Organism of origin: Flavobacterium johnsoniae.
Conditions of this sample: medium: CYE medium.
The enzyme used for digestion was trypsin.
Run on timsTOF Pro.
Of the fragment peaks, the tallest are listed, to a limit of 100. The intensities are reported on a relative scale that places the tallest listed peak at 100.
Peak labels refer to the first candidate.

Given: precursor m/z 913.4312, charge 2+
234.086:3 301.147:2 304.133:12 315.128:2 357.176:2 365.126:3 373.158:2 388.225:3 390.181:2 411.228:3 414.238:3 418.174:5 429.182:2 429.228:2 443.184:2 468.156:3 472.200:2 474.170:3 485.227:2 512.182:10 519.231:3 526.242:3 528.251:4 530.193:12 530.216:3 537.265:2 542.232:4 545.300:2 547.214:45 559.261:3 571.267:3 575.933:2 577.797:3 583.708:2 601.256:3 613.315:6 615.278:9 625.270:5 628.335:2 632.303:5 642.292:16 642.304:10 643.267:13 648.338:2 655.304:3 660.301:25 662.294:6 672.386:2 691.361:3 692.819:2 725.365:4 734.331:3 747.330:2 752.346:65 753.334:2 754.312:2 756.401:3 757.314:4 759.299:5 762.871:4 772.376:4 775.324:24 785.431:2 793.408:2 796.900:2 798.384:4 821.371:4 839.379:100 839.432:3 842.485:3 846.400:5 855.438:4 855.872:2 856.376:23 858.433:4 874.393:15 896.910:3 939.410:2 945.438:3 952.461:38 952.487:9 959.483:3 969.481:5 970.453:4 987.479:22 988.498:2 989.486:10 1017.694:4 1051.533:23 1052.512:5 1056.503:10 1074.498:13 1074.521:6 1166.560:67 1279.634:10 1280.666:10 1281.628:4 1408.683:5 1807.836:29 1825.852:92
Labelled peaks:
839.379,y7
1825.852,precursor
1166.560,y10
752.346,y6
547.214,b5
952.461,y8
660.301,b6
775.324,b7
856.376,b8-H2O
1051.533,y9
987.479,b9
642.292,b6-H2O
874.393,b8
643.267,b6-NH3
530.193,b5-NH3
304.133,b3
1056.503,b10-H2O
1279.634,y11
1074.521,b10
969.481,b9-H2O
418.174,b4
846.400,a8
1408.683,y12
632.303,a6
757.314,b7-H2O
821.371,y7-H2O
970.453,b9-NH3
411.228,y3
959.483,a9
734.331,y6-H2O
655.304,y5
526.242,y4
472.200,internal NEID
390.181,a4
357.176,internal NEI
315.128,internal ANE
747.330,a7
Best candidate: TMANEIDVLSPEDYTK, 99%
Formula: C78H124N18O30S; Calculated monoisotopic mass: 1824.8451 Da; Precursor error: +1.5 ppm; Matched intensity: 72%; Bond coverage: 11 of 15; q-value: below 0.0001; Source protein: TonB-linked outer membrane protein, SusC/RagA family (SAMN05444388_103166, A0A1M5KPX7); Species: Flavobacterium johnsoniae; Measured neutral mass: 1824.848 Da